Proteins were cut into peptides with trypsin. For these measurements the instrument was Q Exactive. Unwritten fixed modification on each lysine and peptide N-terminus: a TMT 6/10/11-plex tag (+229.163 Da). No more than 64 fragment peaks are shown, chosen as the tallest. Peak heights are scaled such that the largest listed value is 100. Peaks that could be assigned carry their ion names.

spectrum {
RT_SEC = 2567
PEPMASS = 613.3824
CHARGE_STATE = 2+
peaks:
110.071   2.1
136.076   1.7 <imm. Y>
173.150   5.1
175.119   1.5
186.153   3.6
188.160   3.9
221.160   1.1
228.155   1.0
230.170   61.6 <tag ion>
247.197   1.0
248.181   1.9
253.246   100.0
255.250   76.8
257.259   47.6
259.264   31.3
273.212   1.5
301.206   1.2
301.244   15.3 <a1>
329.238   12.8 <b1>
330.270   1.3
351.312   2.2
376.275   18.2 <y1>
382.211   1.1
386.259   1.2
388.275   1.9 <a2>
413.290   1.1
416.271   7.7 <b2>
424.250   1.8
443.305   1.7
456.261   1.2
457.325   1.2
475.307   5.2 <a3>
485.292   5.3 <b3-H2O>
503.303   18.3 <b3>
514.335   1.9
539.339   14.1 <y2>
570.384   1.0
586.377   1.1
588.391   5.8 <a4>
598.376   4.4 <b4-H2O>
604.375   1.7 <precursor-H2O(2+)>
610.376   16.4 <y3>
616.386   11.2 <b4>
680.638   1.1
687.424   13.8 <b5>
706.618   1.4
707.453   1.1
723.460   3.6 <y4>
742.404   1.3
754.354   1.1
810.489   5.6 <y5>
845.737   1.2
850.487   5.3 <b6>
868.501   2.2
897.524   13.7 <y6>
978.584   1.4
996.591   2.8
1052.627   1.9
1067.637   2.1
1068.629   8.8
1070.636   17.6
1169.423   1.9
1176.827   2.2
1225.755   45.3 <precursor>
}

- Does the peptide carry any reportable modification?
  Modifications to report: none.

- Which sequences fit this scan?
  1. VSSIAYK [secure, 99%]